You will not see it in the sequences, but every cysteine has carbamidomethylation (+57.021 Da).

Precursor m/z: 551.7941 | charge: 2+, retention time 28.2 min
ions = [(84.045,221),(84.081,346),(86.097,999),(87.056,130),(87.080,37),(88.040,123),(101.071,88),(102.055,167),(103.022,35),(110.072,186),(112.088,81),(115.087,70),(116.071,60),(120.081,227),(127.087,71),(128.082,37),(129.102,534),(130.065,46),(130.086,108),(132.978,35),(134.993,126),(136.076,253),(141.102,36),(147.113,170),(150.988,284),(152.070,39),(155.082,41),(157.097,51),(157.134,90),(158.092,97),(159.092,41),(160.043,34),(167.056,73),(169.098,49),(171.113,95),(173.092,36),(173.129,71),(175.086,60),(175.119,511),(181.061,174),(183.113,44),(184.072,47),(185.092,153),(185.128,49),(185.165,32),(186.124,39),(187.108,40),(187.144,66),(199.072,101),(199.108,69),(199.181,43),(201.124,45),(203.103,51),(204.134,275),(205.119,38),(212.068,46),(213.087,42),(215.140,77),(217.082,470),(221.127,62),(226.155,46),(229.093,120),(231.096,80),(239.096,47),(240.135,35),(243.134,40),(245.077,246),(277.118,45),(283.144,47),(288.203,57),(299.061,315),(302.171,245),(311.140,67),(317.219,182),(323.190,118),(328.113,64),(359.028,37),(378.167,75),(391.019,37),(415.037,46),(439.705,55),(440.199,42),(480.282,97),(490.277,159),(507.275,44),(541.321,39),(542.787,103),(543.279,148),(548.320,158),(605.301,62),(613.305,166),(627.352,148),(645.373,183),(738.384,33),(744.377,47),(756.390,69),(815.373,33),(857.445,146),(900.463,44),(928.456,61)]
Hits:
1) NNLRDW[Oxidation]LR, 0.65
Precursor neutral mass: 1101.574 Da
Fragment ions: {"imm L/I": 86.097, "y1": 175.119, "b5": 613.305, "y3": 490.277, "prec-NH3(2+)": 543.279, "a1": 87.056, "imm D": 88.040, "b2": 229.093, "prec-H2O(2+)": 542.787, "y1-NH3": 158.092, "imm R-NH3": 112.088, "y4": 605.301, "b7": 928.456, "y2": 288.203, "y5-NH3": 744.377, "b2-NH3": 212.068, "a7": 900.463, "imm W": 159.092, "b6": 815.373}

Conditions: Biological source: Mus musculus. The study asks how the GPCR Gpr54, activated by kisspeptin-10 (Kp-10), controls Src kinase activity in osteoclasts. Gpr54 was immunoprecipitated from RAW264.7 macrophage lysates with or without 20 minutes of Kp-10 treatment, and co-precipitated proteins, especially phosphatases, were identified by label-free mass spectrometry. Anti-Gpr54 co-IP from RAW264.7 whole-cell lysates; on-bead urea/DTT/iodoacetamide, trypsin digestion; nanoLC C18 (15 cm MagicC18) 100 min acetonitrile gradient; Q Exactive data-dependent top-10 MS/MS; Proteome Discoverer label-free search. The sample: strain: RAW264.7; material: macrophage cell line whole-cell lysate; time: 20 minutes; extract: anti-Gpr54 immunoprecipitation, on-bead tryptic digest. The sample was digested using trypsin. Mass spectrometer Q Exactive, fragmentation HCD.